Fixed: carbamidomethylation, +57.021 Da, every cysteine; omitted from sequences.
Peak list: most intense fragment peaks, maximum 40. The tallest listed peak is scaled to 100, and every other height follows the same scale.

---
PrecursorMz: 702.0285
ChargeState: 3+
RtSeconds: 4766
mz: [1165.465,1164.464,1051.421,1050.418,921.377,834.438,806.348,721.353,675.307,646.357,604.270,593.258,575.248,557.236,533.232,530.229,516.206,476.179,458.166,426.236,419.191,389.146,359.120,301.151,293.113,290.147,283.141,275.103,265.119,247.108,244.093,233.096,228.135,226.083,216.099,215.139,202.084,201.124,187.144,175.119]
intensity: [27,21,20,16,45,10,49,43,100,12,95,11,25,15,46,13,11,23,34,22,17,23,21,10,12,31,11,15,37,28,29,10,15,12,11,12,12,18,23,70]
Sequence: VEGDKYQISIHLPGYEQK
Confidence in the match: 0.60
Matched peaks: 201.12 (a2), 675.31 (b6-NH3), 721.35 (y6), 834.44 (y7)

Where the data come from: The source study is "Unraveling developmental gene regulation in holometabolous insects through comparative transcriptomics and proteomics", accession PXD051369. Organism(s): Bombyx mori. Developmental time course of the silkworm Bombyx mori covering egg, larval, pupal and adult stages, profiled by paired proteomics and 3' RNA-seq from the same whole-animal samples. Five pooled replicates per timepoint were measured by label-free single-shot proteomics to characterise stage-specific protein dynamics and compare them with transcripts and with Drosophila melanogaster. Proteolysis was carried out with trypsin. Precursors were fragmented using HCD; instrument: Orbitrap Exploris 480.